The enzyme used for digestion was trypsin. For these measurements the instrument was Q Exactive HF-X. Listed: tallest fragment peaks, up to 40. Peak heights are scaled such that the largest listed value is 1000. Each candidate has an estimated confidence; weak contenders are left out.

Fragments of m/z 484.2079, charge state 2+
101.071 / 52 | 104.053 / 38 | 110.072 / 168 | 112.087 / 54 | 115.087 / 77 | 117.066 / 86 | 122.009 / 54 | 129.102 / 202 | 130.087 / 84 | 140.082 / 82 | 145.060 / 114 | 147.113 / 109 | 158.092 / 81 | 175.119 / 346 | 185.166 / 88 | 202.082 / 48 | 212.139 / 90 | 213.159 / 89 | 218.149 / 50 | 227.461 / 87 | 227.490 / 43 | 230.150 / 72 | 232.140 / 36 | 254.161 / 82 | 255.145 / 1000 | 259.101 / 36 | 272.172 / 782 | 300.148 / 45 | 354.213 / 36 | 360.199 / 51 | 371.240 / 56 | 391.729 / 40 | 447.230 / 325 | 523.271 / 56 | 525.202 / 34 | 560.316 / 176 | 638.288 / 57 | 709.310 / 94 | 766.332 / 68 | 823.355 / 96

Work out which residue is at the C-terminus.
Arginine, R.

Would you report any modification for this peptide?
Yes. Modification(s): methylthio (MMTS) blocking on C5.

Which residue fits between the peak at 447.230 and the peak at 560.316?
For a gap of 113.086, the match is leucine or isoleucine (L/I), with residue mass 113.084.

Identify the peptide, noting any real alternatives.
SGGGC[+45.9877]ISQGR
Estimated confidence: high

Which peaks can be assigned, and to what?
  175.119 y1
  232.140 y2
  360.199 y3
  447.230 y4
  560.316 y5
  709.310 y6
  766.332 y7
  823.355 y8
  145.060 b2
  202.082 b3
  259.101 b4
  158.092 y1-NH3
  117.066 a2
  101.071 Q immonium
  112.087 R-NH3 immonium

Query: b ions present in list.
b2, b3 and b4.

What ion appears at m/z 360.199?
The peak at m/z 360.199 belongs to y3, i.e. the last 3 residues (QGR), charge 1+.